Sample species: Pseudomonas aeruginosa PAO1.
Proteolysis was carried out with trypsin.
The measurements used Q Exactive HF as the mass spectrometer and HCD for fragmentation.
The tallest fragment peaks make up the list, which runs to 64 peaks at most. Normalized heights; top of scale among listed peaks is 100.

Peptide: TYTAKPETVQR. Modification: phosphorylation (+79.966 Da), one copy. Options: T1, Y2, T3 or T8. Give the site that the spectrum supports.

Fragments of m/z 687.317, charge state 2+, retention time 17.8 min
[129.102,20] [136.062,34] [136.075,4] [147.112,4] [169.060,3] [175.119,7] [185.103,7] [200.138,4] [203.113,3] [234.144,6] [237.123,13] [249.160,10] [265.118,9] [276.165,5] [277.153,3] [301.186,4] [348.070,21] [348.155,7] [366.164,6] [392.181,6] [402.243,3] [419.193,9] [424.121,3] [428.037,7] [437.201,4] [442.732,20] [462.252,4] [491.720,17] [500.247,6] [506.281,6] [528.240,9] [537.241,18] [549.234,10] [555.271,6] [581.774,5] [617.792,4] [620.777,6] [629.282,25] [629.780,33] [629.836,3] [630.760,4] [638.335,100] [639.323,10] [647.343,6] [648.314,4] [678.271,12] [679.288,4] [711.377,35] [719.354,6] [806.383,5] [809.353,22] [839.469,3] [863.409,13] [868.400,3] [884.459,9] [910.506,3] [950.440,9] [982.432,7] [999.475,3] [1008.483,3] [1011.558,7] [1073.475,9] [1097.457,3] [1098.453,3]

A fit to b3+ at 366.164, b4+ at 437.201 and y6+ at 809.353 is obtained with T8 and not with T3. Supporting ion data: b2+ at 265.118, b3+ at 366.164 and y6+ at 809.353. Fit: T8, not Y2. With the modification on T8 there is a fit to b2+ at 265.118, b3+ at 366.164 and y6+ at 809.353; with it on T1 there is not. Site assignment: T8 (TYTAKPET[Phospho]VQR).

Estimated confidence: 0.90
Matched peaks: 175.119 = y1+, 402.243 = y3+, 809.353 = y6+, 1008.483 = y8+, 555.271 = y9++, 265.118 = b2+, 366.164 = b3+, 437.201 = b4+, 711.377 = y6-H3PO4+, 839.469 = y7-H3PO4+, 910.506 = y8-H3PO4+, 1011.558 = y9-H3PO4+, 506.281 = y9-H3PO4++, 348.155 = b3-H2O+, 419.193 = b4-H2O+, 237.123 = a2+, 638.335 = prec-H3PO4++, 301.186 = int TAK, 136.075 = imm Y